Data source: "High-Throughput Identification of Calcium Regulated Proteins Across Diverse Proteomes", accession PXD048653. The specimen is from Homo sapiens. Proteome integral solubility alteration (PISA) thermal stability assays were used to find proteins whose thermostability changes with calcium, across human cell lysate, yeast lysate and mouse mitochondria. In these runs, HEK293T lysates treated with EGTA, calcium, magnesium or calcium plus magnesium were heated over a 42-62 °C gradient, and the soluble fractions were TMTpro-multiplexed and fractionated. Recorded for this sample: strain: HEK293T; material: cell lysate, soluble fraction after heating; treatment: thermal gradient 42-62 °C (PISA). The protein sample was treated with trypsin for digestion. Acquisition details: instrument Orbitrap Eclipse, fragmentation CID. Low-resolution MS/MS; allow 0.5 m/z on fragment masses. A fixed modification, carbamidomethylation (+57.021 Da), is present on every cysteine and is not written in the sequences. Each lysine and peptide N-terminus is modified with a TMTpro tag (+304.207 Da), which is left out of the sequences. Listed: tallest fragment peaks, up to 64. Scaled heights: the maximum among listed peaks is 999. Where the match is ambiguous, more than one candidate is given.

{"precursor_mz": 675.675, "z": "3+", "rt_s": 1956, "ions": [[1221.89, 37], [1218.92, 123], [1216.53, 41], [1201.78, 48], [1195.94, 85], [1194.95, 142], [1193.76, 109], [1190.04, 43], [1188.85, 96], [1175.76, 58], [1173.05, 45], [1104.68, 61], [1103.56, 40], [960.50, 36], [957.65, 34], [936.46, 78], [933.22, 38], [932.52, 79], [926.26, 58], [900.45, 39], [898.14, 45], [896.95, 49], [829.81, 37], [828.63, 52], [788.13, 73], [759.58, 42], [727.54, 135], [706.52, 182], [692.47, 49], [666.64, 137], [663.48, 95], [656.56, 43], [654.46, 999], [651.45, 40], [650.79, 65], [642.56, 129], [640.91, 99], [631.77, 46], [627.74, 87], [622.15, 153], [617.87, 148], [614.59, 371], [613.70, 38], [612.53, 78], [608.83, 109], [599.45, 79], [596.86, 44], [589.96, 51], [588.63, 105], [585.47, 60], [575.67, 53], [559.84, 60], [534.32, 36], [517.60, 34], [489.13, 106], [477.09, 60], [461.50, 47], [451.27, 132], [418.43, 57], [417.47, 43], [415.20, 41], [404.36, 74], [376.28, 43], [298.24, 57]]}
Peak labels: 451.27 y1, 614.59 y2, 727.54 y3, 828.63 y4, 957.65 y5, 1104.68 y6, 1218.92 y7, 461.50 b5^2, 599.45 b7^2, 706.52 b9^2, 640.91 b8-H2O^2, 692.47 a3
Best candidate: M[Oxidation]MHSNM[Oxidation]ETLYK
Probability correct: 0.60
Other contenders: MM[Oxidation]HSNM[Oxidation]ETLYK, 0.35
The site of the modification is ambiguous.
Protein's organism: Homo sapiens | Observed mass: 2024.003 Da